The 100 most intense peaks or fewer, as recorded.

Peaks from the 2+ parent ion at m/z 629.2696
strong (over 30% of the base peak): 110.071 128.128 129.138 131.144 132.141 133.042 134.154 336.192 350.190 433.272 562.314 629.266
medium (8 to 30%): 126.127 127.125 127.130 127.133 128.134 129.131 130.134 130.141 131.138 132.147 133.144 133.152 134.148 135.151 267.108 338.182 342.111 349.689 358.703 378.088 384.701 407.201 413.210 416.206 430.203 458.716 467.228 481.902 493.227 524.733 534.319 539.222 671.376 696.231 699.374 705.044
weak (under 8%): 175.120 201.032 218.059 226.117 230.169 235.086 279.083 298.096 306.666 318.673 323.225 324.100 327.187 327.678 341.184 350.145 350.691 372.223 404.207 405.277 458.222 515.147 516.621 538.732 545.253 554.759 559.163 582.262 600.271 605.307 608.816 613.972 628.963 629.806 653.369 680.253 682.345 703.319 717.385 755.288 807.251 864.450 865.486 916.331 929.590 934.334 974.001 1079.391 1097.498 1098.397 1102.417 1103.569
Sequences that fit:
- [TMTpro]-QEHC[Carbamidomethyl]GC[Carbamidomethyl]Y: 0.98
PTMs: a TMTpro tag on the N-terminus, carbamidomethylation on C4 and carbamidomethylation on C6
Calculated monoisotopic mass: 1256.5239 Da
From protein: Myosin light chain kinase, smooth muscle (MYLK, Q15746)
Location: 1302-1308
Measured neutral mass: 1256.525 Da
Termini: one end was not made by the enzyme
Stretches of unproven order: none
Assigned peaks: y2 = 342.111, y4 = 559.163, b1 = 433.272, b2 = 562.314, b3 = 699.374, b4²⁺ = 430.203, b5²⁺ = 458.716, b6²⁺ = 538.732, y2-H2O = 324.100, y6-H2O = 807.251, b3-NH3 = 682.345, a1 = 405.277, a2 = 534.319, a3 = 671.376, precursor²⁺ = 629.266, C[Carbamidomethyl]GC[Carbamidomethyl] internal = 378.088, HC[Carbamidomethyl]GC[Carbamidomethyl] internal = 515.147, H immonium = 110.071, C(cam) immonium = 133.042, tag reporter = 126.127, tag reporter = 127.125, tag reporter = 127.130, tag reporter = 127.133, tag reporter = 128.128, tag reporter = 128.134, tag reporter = 129.131, tag reporter = 129.138, tag reporter = 130.134, tag reporter = 130.141, tag reporter = 131.138, tag reporter = 131.144, tag reporter = 132.141, tag reporter = 132.147, tag reporter = 133.144, tag reporter = 133.152, tag reporter = 134.148, tag reporter = 134.154, tag reporter = 135.151

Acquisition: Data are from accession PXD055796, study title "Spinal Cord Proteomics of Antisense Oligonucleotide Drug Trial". The sample derives from Homo sapiens. Sample details: run type: fraction series; material: spinal cord tissue; extract: high-pH reversed-phase peptide fraction; fraction: 24. Digestion: trypsin. For these measurements the instrument was Orbitrap Astral and fragmentation was done by HCD.